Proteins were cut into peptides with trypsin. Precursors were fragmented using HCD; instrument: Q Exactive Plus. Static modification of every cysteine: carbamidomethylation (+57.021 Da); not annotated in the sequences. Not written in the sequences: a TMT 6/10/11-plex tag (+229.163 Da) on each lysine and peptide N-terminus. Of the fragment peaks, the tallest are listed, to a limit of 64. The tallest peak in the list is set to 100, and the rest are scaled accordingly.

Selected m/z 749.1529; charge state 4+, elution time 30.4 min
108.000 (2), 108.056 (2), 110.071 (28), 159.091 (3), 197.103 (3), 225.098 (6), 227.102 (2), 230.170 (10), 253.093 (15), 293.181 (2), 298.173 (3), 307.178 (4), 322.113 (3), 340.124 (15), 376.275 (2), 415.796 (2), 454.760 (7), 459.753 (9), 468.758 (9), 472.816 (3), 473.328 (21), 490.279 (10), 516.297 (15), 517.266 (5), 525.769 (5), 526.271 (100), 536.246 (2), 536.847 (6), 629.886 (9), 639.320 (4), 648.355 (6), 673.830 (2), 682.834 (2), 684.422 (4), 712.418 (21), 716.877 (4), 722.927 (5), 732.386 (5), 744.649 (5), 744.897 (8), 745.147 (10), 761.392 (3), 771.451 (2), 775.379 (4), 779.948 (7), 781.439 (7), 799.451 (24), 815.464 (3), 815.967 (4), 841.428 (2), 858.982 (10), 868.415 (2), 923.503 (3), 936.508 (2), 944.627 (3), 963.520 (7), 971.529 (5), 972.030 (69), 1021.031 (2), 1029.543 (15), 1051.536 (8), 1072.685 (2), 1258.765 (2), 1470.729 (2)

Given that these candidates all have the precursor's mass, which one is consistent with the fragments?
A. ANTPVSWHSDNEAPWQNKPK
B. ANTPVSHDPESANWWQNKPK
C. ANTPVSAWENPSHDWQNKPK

Best fit: B
Matched ions (b and y): 16 for A, 30 for B and 15 for C.

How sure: 99%
Fragment ions: 526.271 [b8++], 972.030 [y12++], 110.071 [immonium H], 799.451 [b6], 712.418 [b5], 473.328 [y2], 340.124 [SHD internal], 253.093 [HD internal], 516.297 [b3], 1029.543 [y13++], 858.982 [y10++], 745.147 [p-NH3++++ 13C], 230.170 [cleaved tag], 468.758 [b7++], 629.886 [y6++], 459.753 [b7-H2O++], 1051.536 [b8], 744.897 [p-NH3++++], 963.520 [y12-NH3++], 779.948 [y8++], 781.439 [b6-H2O], 648.355 [y12+++], 225.098 [SH internal], 536.847 [y5++], 722.927 [y7++], 517.266 [b8-H2O++], 744.649 [p-H2O++++], 732.386 [y14+++], 684.422 [a5], 639.320 [b10++], 775.379 [b13++], 815.967 [y9++ 13C], 815.464 [y9++], 159.091 [immonium W], 923.503 [y11++], 197.103 [SH-CO internal], 761.392 [y15+++], 944.627 [y4], 472.816 [y4++], 322.113 [SHD-H2O internal], 536.246 [PVSHD internal], 227.102 [PE internal], 1072.685 [y5], 1258.765 [y6], 1021.031 [y13-NH3++], 376.275 [y1], 936.508 [b7], 771.451 [a6], 415.796 [y3++], 682.834 [b11++], 673.830 [b11-H2O++], 868.415 [b14++]